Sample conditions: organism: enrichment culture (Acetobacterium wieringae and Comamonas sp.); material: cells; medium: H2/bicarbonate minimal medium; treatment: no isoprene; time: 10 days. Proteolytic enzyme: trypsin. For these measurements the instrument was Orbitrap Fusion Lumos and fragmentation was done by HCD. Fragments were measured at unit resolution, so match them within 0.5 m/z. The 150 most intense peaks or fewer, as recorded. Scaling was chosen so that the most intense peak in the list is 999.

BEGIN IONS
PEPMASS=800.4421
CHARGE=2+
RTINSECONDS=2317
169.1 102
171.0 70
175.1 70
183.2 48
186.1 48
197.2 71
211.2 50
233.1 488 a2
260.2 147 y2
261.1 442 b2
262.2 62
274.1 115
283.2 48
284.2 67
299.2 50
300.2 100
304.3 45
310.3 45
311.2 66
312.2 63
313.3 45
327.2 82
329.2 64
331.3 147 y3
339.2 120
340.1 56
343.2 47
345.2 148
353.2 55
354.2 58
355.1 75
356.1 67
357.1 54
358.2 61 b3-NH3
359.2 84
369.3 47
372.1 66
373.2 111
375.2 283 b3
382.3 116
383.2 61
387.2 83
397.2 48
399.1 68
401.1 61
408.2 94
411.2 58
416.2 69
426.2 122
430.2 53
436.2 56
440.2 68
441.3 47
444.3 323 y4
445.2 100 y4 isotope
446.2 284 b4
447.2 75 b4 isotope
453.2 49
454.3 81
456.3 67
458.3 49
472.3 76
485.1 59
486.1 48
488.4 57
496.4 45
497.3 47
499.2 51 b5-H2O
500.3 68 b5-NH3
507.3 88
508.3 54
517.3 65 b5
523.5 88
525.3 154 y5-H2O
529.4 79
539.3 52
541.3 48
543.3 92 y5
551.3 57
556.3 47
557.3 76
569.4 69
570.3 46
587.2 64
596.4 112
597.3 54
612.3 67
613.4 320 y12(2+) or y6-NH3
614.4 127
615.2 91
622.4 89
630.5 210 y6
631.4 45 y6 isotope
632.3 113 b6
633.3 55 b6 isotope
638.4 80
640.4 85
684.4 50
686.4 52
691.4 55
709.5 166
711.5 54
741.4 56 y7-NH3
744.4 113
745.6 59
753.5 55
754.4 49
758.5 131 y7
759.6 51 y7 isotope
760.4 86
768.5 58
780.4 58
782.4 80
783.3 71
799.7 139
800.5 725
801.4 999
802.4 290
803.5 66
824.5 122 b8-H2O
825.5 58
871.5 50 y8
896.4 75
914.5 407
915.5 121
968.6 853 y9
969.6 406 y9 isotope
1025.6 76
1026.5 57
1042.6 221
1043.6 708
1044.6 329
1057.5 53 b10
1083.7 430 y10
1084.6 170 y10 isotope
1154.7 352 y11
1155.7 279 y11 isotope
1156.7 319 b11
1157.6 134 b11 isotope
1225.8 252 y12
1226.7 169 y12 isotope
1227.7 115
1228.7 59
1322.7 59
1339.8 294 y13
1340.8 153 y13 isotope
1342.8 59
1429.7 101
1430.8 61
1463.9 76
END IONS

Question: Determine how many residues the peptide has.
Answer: Residue count: 15.

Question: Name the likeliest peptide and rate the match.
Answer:
* M[Oxidation]LNAADPIQSVIALK	99%

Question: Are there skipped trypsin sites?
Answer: No.

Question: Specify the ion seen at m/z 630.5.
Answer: m/z 630.5, ion y6, the last 6 residues (SVIALK), charge 1+.

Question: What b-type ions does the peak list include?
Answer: b2, b3, b4, b5, b6, b10 and b11.